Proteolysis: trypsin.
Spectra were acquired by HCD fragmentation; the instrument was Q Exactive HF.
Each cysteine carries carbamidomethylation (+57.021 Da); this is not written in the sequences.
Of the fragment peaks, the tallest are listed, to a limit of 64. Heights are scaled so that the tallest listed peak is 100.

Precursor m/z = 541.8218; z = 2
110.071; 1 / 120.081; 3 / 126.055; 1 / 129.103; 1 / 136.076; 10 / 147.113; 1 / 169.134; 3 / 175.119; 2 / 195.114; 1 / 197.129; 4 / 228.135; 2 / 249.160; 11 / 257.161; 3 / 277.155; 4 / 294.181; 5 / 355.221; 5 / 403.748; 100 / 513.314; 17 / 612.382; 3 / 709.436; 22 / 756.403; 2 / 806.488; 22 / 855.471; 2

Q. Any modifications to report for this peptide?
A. No.

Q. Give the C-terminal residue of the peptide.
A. Arginine, R.

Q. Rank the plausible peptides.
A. LYPPVPGIAR
Estimated probability: 99%
Alternatives: nothing close

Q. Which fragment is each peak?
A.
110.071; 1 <?> / 120.081; 3 <?> / 126.055; 1 <?> / 129.103; 1 <?> / 136.076; 10 <Y immonium> / 147.113; 1 <?> / 169.134; 3 <int(PV-28)> / 175.119; 2 <y1> / 195.114; 1 <int(PP)> / 197.129; 4 <int(PV)> / 228.135; 2 <?> / 249.160; 11 <a2> / 257.161; 3 <y5^2+> / 277.155; 4 <b2> / 294.181; 5 <int(PPV)> / 355.221; 5 <y7^2+> / 403.748; 100 <y8^2+> / 513.314; 17 <y5> / 612.382; 3 <y6> / 709.436; 22 <y7> / 756.403; 2 <?> / 806.488; 22 <y8> / 855.471; 2 <?>

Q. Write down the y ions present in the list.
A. y1, y5, y6, y7 and y8.

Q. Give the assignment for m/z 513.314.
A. m/z 513.314 represents y5, namely the last 5 residues (PGIAR), charge 1+.

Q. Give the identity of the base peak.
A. The signal at m/z 403.748 is annotated y8^2+: the last 8 residues (PPVPGIAR), charge 2+.

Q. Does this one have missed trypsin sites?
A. None.